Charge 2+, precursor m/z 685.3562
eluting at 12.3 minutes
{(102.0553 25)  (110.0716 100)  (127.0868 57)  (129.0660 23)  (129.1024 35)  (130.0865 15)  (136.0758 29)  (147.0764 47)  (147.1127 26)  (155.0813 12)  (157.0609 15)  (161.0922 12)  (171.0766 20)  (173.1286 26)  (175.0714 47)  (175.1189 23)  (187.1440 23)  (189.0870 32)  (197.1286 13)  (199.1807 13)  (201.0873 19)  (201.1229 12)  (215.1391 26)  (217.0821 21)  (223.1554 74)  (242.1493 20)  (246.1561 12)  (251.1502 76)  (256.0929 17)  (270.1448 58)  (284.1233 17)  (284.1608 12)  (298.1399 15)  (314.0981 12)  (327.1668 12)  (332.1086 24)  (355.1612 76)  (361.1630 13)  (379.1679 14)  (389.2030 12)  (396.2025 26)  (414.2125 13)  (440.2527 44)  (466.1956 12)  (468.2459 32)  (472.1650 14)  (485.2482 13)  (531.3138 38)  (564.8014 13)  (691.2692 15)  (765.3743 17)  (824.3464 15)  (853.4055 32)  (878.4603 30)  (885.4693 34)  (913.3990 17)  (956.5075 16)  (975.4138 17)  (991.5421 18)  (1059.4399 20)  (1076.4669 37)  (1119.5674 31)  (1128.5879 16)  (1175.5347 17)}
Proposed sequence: HLYAPEQPSSLK (70%); something else (30%)
Measured neutral mass: 1368.698 Da
Peak identities: 147.1127 [y1], 531.3138 [y5], 885.4693 [y8], 956.5075 [y9], 1119.5674 [y10], 251.1502 [b2], 414.2125 [b3], 485.2482 [b4], 129.1024 [y1-H2O], 130.0865 [y1-NH3], 396.2025 [b3-H2O], 223.1554 [a2], 298.1399 [APE internal], 355.1612 [PEQ internal], 102.0553 [imm E], 110.0716 [imm H], 136.0758 [imm Y]

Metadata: The sample derives from Saccharomyces cerevisiae. Sample details: material: affinity-purified protein complexes from cell lysate; medium: YPD rich medium; time: grown to OD600 1.0; extract: anti-FLAG or IgG bead affinity purification, on-bead trypsin digest. The digesting enzyme was trypsin. Spectra were acquired by HCD fragmentation; the instrument was Q Exactive HF.